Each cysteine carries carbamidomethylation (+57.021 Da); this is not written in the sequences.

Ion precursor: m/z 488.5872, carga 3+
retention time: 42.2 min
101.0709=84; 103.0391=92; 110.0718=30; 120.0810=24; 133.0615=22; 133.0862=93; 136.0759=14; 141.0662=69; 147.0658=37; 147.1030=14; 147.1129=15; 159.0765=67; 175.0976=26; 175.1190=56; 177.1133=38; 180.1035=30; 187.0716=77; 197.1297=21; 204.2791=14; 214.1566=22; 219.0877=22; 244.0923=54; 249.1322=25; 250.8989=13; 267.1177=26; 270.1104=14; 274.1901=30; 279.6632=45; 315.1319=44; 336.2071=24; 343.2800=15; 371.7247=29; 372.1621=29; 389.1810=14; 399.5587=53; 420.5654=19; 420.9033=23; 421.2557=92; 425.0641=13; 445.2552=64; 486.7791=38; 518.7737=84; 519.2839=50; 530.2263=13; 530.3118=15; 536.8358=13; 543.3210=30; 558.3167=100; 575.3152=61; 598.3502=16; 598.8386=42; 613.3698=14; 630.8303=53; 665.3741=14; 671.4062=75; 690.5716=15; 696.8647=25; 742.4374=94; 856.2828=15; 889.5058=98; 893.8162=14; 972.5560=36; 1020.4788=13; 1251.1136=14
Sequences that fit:
1. ADQLM(+15.99)FALHFVR (confidence 99%)
Molecular formula: C67H102N18O17S
Precursor mass error: +0.5 ppm
From protein: Cytoplasmic dynein 2 heavy chain 1 (DYNC2H1, Q8NCM8)
Protein positions: 3566-3577
Neutral mass: 1462.740 Da
Order taken from the database: none
Marked peaks:
ion	m/z
imm Q	101.07
imm H	110.07
imm F	120.08
a2	159.08
y1	175.12
b2	187.07
internal DQ	244.09
y2	274.19
y4^2+	279.66
b3	315.13
y5^2+	336.21
y6^2+	371.72
y3	421.26
y7^2+	445.26
y8-64^2+	486.78
y8^2+	518.77
y9-64^2+	543.32
y4	558.32
y9^2+	575.32
y10-17^2+	630.83
y5	671.41
y11^2+	696.86
y6	742.44
y7	889.51

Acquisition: The sample derives from Homo sapiens. The protease used was trypsin. Fragmentation was done with HCD.